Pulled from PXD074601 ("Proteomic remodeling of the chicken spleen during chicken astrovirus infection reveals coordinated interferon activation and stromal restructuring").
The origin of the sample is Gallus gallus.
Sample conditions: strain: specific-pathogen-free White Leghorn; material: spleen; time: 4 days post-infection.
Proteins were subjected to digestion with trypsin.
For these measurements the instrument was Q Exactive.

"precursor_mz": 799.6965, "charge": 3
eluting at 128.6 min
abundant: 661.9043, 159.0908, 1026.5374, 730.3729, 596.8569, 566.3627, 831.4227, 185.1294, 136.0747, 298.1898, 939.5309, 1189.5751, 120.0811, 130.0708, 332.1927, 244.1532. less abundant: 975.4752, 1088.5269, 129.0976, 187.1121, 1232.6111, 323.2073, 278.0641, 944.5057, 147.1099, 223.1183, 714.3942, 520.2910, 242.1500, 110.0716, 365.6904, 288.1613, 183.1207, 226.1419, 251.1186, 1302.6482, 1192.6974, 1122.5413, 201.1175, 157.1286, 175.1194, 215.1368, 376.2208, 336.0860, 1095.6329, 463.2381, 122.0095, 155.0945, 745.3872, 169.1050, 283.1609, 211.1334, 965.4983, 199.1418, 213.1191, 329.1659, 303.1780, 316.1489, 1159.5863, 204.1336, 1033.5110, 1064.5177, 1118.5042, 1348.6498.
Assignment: IDYETGEGPGVC[+45.9877]WLTPEQTAGK - 90%
Modifications: methylthio (MMTS) blocking on C12 | Calculated monoisotopic mass: 2396.0664 Da | Precursor error: +0.5 ppm | Share of listed intensity explained: 21% | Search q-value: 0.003 | Protein's organism: Gallus gallus | Observed mass: 2396.068 Da | Order taken from the database: I1-V11, C12-W13, P16-Q18, T19-A20
Ion assignments: 147.1099 y_1, 204.1336 y_2, 376.2208 y_4, 730.3729 y_7, 365.6904 y_7++, 831.4227 y_8, 944.5057 y_9, 1118.5042 b_11, 136.0747 immonium Y, 159.0908 immonium W